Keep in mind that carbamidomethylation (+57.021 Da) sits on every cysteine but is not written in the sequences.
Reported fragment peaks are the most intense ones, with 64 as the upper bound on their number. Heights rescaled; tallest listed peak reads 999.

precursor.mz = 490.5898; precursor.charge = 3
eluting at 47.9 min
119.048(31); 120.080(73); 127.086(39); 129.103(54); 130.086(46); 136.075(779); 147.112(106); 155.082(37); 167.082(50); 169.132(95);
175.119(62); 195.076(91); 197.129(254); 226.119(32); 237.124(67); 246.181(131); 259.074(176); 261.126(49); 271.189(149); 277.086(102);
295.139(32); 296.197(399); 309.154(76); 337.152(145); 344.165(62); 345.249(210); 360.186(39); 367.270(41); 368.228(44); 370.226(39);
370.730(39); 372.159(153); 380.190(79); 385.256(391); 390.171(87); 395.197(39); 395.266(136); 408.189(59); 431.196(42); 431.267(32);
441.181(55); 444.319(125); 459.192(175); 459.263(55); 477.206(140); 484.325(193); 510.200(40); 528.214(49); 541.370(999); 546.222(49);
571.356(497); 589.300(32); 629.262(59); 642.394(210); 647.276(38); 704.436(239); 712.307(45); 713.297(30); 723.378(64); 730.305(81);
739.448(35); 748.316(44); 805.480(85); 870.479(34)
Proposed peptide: EM[Oxidation]LSSTTYPVVVK [0.99]
Molecular formula: C65H108N14O22S
Source protein: Synapsin-1 (Syn1, P09951)
Residues: 257-269
Species: Rattus norvegicus
Peaks accounted for:
mz,ion
541.370,y5+
136.075,immonium Y
296.197,PVV internal
197.129,PV internal
704.436,y6+
345.249,y3+
259.074,b2-H2O+
459.192,b4-H2O+
372.159,b3-H2O+
271.189,y5++
477.206,b4+
395.266,PVVV internal
246.181,y2+
444.319,y4+
147.112,y1+
277.086,b2+
169.132,PV-CO internal
390.171,b3+
805.480,y7+
459.263,YPVV internal
129.103,y1-H2O+
261.126,M[Oxidation]L internal
546.222,b5-H2O+
130.086,y1-NH3+
748.316,b7-H2O+
647.276,b6-H2O+

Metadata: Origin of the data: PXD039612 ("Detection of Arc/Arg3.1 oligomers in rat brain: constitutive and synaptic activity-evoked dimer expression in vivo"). Biological source: Rattus norvegicus. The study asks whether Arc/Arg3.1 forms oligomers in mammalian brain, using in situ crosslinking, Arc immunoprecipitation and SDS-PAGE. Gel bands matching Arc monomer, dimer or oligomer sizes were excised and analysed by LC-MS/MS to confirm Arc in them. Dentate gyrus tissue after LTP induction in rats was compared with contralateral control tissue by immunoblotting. The proteins underwent trypsin digestion. Fragmentation by HCD; spectra measured on Orbitrap Exploris 480.